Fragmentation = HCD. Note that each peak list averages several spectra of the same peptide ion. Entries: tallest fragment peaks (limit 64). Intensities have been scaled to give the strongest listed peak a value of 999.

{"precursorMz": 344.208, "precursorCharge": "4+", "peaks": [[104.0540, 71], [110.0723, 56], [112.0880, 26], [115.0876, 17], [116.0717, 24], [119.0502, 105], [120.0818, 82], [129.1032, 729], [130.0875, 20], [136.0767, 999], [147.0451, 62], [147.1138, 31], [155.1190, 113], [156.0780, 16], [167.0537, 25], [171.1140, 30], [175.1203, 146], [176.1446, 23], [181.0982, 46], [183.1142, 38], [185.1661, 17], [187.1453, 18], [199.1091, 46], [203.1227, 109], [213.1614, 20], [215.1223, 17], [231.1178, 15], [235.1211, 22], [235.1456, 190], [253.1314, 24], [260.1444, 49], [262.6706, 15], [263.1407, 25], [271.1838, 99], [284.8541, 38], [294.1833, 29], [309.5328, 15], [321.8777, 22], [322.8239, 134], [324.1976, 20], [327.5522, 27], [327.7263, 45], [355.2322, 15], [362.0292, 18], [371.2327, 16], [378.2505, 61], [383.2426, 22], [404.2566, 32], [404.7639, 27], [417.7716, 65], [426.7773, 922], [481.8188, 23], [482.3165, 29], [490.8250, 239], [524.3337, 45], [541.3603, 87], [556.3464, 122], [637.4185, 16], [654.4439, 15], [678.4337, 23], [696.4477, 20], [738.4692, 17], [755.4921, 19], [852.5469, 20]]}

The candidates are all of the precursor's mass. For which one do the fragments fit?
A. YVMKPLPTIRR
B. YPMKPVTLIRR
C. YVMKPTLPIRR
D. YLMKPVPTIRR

Candidate C. Count of matched b and y ions: 12 for A, 2 for B, 16 for C and 3 for D.

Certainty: 0.99
Fragment assignments:
mz,ion
104.0540,imm(M)
112.0880,imm(R-NH3)
136.0767,imm(Y)
171.1140,int. PT-CO
175.1203,y1
181.0982,int. PT-H2O
199.1091,int. PT
203.1227,int. VM-CO
231.1178,int. VM
235.1456,a2
253.1314,b4-NH3^2
260.1444,int. MK
262.6706,y4-NH3^2
263.1407,b2
271.1838,y4^2
284.8541,y7^3
327.5522,y8^3
327.7263,y5^2
371.2327,y9^3
378.2505,y6^2
404.2566,y10^3
417.7716,y7-H2O^2
426.7773,y7^2
481.8188,y8-H2O^2
482.3165,y8-NH3^2
490.8250,y8^2
524.3337,y4-NH3
541.3603,y4
556.3464,y9^2
637.4185,y5-NH3
654.4439,y5
678.4337,int. PTLPIR
738.4692,y6-NH3
755.4921,y6
852.5469,y7